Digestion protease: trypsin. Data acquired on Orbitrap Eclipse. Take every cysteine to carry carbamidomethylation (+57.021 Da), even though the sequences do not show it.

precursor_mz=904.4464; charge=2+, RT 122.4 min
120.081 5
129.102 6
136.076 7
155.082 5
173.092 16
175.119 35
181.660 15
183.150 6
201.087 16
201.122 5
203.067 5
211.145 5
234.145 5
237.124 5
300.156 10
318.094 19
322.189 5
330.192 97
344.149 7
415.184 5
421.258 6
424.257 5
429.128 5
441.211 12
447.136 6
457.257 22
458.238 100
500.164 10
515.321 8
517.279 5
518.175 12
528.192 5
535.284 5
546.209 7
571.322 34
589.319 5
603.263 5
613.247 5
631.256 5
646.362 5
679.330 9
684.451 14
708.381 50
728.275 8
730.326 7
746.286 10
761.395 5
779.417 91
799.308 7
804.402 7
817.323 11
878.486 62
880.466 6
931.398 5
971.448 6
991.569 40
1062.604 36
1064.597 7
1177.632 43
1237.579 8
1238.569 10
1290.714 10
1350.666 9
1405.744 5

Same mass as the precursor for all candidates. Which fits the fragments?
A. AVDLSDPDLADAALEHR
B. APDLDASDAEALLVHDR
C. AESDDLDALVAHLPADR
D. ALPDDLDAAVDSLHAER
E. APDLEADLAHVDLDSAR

Candidate C.

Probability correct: 99%
Marked peaks: 175.12 y1 | 458.24 y4 | 571.32 y5 | 708.38 y6 | 779.42 y7 | 878.49 y8 | 991.57 y9 | 1062.60 y10 | 1177.63 y11 | 589.32 y11^2+ | 1290.71 y12 | 1405.74 y13 | 804.40 y15^2+ | 201.09 b2 | 518.18 b5 | 631.26 b6 | 746.29 b7 | 817.32 b8 | 1237.58 b12 | 1350.67 b13 | 441.21 y4-NH3 | 500.16 b5-H2O | 613.25 b6-H2O | 728.28 b7-H2O | 799.31 b8-H2O | 173.09 a2 | 603.26 a6 | 183.15 int(LP-CO) | 203.07 int(SD) | 211.15 int(LP) | 300.16 int(LDA) | 318.09 int(SDD) | 322.19 int(AHL) | 415.18 int(DLDA) | 421.26 int(LVAH) | 447.14 int(ESDD)